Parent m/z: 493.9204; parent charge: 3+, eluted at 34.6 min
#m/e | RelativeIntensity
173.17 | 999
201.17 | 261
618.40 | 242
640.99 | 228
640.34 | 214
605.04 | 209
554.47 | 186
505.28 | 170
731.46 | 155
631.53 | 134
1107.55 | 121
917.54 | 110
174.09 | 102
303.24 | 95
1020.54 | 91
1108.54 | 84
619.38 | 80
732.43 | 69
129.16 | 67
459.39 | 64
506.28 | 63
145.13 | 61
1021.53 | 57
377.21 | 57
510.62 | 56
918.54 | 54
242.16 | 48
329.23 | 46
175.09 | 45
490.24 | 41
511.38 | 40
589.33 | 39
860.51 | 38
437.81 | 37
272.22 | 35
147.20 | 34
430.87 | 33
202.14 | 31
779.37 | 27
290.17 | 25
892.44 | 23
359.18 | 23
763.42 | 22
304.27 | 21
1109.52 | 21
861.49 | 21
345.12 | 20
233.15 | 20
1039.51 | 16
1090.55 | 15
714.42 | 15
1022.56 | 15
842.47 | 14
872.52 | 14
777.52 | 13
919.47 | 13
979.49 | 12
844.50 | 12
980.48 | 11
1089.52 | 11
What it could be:
#1 SLATSCGEILSDRK: firm, 99%
Elemental formula: C60H106N18O23S
Cleavages seen: 11 of 13
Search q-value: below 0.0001
Protein match: Protein Shroom2 (Shroom2, A2ALU4)
Location: 881-894
Organism: Mus musculus
Neutral mass: 1478.739 Da
Interpreted peaks: 147.20 -> y1, 303.24 -> y2, 505.28 -> y4, 618.40 -> y5, 731.46 -> y6, 860.51 -> y7, 430.87 -> y7++, 917.54 -> y8, 459.39 -> y8++, 1020.54 -> y9, 1107.55 -> y10, 554.47 -> y10++, 605.04 -> y11++, 640.34 -> y12++, 201.17 -> b2, 272.22 -> b3, 589.33 -> b12++, 129.16 -> y1-H2O, 631.53 -> y12-H2O++, 173.17 -> a2, 506.28 -> y4 13C, 619.38 -> y5 13C, 732.43 -> y6 13C, 861.49 -> y7 13C, 918.54 -> y8 13C, 1021.53 -> y9 13C, 1108.54 -> y10 13C

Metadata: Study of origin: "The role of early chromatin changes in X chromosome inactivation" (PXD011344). Derived from Mus musculus. The study examines the order of chromatin and transcription changes during X chromosome loss of activity, induced by doxycycline-driven Xist expression in female mouse embryonic stem cells. To find HDAC3 interaction partners, anti-FLAG immunoprecipitations from endogenously 3xFLAG-tagged HDAC3 cells were compared with untagged parental cells by label-free mass spectrometry, in five replicates each. Recorded for this sample: strain: TX1072 female embryonic stem cell line or derived clone; material: embryonic stem cell nuclear extract; extract: anti-FLAG immunoprecipitation, on-bead digest. Proteins were cut into peptides with trypsin. Spectra from Orbitrap Fusion, fragmentation method HCD. Fragment m/z values are accurate only to about 0.5.